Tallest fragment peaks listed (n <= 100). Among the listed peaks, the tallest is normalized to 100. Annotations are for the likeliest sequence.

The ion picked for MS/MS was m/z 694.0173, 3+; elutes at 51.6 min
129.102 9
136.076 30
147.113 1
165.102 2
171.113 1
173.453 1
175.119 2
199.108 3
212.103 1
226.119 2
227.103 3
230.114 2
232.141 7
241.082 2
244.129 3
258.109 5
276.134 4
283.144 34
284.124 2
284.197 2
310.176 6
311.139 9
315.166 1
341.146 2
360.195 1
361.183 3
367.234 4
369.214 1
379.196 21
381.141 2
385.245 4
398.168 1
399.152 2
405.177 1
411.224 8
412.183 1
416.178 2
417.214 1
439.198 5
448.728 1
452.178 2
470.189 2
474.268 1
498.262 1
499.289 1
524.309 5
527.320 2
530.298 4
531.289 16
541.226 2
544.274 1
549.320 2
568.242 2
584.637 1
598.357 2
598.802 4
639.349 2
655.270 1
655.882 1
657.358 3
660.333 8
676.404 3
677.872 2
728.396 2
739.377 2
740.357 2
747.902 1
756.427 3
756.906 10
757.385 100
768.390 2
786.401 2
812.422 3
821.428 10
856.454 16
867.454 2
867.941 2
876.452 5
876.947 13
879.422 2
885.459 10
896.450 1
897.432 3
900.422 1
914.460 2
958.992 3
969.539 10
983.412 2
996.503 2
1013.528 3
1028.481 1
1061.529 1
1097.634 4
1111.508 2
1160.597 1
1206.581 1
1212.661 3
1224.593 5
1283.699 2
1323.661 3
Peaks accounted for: 136.076 (imm Y) | 171.113 (internal GI) | 175.119 (y1) | 199.108 (internal PE-CO) | 212.103 (internal GTA-H2O) | 227.103 (internal PE) | 230.114 (internal GTA) | 232.141 (y2) | 244.129 (internal DK) | 258.109 (internal QE) | 276.134 (internal FQ) | 283.144 (a2) | 284.124 (internal PEG) | 311.139 (b2) | 315.166 (internal ADK) | 361.183 (y3) | 379.196 (y7++) | 405.177 (internal FQE) | 416.178 (internal QEGT) | 439.198 (b3) | 474.268 (y4) | 531.289 (y5) | 549.320 (y10++) | 568.242 (b4) | 660.333 (y6) | 677.872 (y13++) | 728.396 (y14++) | 739.377 (y7-H2O) | 740.357 (y7-NH3) | 747.902 (y15-H2O++) | 756.906 (y15++) | 757.385 (y7) | 812.422 (y16-H2O++) | 821.428 (y16++) | 856.454 (y8) | 876.452 (y17-H2O++) | 876.947 (y17-NH3++) | 885.459 (y17++) | 958.992 (y18++) | 969.539 (y9) | 983.412 (b9) | 1097.634 (y10) | 1111.508 (b10) | 1206.581 (b11-H2O) | 1212.661 (y11) | 1224.593 (b11) | 1283.699 (y12) | 1323.661 (b12)
Peptide call: YFQEGTAADKLVPEGIEGR (prob. 99%)
PTMs: none; Formula: C92H142N24O31; Calculated monoisotopic mass: 2079.0273 Da; Error: +1.3 ppm; Intensity explained: 76%

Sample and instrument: Organisms in this study: Sulfurospirillum multivorans and Sulfurospirillum cavolei NBRC 109482. Sample details: material: cells; extract: crude extract, short SDS gel cleanup. The sample was digested using trypsin. For these measurements the instrument was Orbitrap Fusion and fragmentation was done by HCD.